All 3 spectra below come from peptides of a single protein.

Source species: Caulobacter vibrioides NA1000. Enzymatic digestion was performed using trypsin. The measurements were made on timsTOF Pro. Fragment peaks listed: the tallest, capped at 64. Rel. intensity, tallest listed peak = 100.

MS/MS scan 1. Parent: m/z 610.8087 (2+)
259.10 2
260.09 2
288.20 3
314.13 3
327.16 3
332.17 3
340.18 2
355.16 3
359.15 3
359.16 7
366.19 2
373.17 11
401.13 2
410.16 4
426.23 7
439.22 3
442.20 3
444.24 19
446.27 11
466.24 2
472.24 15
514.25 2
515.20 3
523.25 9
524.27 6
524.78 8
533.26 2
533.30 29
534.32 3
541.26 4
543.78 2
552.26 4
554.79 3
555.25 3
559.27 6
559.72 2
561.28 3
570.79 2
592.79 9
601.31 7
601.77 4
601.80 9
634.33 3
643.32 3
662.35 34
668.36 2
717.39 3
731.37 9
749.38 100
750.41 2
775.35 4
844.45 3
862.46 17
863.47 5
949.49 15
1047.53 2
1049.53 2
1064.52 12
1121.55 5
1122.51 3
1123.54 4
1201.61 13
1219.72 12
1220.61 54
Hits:
  VGDSLSESGTLR: 0.99
Fragment matches: 288.20 (y2); 446.27 (y4); 533.30 (y5); 662.35 (y6); 749.38 (y7); 862.46 (y8); 949.49 (y9); 1064.52 (y10); 1121.55 (y11); 561.28 (y11 2+); 359.15 (b4); 472.24 (b5); 559.27 (b6); 775.35 (b8); 731.37 (y7-H2O); 366.19 (y7-H2O 2+); 844.45 (y8-H2O); 466.24 (y9-H2O 2+); 552.26 (y11-H2O 2+); 541.26 (b6-H2O); 444.24 (a5); 601.80 (precursor-H2O 2+); 1220.61 (precursor); 373.17 (int(GDSL))

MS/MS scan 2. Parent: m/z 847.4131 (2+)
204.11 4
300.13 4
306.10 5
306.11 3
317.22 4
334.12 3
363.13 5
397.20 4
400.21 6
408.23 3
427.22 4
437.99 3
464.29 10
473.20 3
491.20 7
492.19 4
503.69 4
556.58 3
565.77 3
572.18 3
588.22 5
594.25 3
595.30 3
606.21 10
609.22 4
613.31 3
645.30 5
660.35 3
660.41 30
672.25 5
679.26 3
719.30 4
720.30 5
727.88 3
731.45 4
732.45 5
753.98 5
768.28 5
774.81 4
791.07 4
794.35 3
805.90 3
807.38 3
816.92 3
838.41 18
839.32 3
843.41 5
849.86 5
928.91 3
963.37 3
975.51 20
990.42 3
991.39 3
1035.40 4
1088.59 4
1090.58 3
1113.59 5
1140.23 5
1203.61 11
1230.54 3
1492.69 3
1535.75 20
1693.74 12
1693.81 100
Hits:
  SAM(+15.99)GQDIDEAPVFLGK: 0.99
Fragment matches: 317.22 (y3); 464.29 (y4); 660.41 (y6); 731.45 (y7); 975.51 (y9); 1088.59 (y10); 1203.61 (y11); 1535.75 (y14); 306.11 (b3); 363.13 (b4); 491.20 (b5); 606.21 (b6); 719.30 (b7); 963.37 (b9); 1230.54 (b12); 588.22 (b6-H2O); 838.41 (precursor-H2O 2+); 1693.81 (precursor)

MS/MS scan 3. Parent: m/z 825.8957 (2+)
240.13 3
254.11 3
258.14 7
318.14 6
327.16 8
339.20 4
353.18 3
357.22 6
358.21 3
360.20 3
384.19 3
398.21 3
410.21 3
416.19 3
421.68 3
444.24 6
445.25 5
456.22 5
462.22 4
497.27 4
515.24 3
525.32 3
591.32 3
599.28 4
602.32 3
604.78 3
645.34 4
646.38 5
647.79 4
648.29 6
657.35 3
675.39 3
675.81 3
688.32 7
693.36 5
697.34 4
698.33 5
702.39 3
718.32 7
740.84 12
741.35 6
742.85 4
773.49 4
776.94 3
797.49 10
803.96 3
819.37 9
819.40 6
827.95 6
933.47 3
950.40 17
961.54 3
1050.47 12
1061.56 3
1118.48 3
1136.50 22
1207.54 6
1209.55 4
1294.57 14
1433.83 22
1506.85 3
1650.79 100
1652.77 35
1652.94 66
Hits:
  GISVSASVMTFDHDGK: 0.99
Fragment matches: 456.22 (y4); 718.32 (y6); 819.37 (y7); 950.40 (y8); 1136.50 (y10); 1207.54 (y11); 1294.57 (y12); 647.79 (y12 2+); 697.34 (y13 2+); 740.84 (y14 2+); 258.14 (b3); 357.22 (b4); 444.24 (b5); 602.32 (b7); 933.47 (b10); 1118.48 (y10-H2O); 688.32 (y13-H2O 2+); 240.13 (b3-H2O); 339.20 (b4-H2O); 497.27 (b6-H2O); 1650.79 (precursor); 648.29 (y12 2+ isotope)

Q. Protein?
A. Peptide chain release factor 3 (prfC, A0A0H3C769).

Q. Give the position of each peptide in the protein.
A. GISVSASVMTFDHDGK (66-81), VGDSLSESGTLR (380-391), SAMGQDIDEAPVFLGK (495-510).

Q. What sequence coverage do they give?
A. They account for 44 of the protein's 534 residues (8%).